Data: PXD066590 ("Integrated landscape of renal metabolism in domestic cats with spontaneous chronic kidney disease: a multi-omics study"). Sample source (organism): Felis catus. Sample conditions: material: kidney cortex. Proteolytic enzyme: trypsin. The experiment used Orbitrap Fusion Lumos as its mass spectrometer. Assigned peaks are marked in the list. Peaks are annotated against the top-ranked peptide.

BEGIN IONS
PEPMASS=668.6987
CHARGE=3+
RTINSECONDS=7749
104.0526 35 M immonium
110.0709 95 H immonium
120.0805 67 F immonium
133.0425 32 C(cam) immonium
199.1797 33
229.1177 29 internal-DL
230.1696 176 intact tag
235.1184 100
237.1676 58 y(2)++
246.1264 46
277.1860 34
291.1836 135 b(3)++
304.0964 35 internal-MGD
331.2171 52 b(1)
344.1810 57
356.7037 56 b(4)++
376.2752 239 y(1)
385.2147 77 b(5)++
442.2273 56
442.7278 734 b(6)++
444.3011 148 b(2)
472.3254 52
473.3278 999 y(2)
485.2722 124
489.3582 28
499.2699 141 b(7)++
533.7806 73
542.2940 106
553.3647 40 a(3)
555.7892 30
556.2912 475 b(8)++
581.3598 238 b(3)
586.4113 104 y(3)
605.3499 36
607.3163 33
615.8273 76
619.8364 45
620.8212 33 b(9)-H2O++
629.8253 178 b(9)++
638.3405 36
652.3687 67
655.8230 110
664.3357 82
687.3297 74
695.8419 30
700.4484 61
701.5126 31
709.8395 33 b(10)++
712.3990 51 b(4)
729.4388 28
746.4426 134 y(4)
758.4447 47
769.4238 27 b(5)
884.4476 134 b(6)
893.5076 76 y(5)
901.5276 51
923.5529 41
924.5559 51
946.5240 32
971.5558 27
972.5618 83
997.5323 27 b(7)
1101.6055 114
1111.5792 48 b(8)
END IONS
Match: (tmt)-TIHMGDLNFC(cam)LPK(tmt) - 99%
Elemental formula: C84[13C]8H148N20[15N]2O23S2; Monoisotopic mass: 2003.0738 Da; Explained intensity: 71%; Source protein: EGF-like domain-containing protein (LRP2, A0ABI8A380); Protein positions: 3499-3511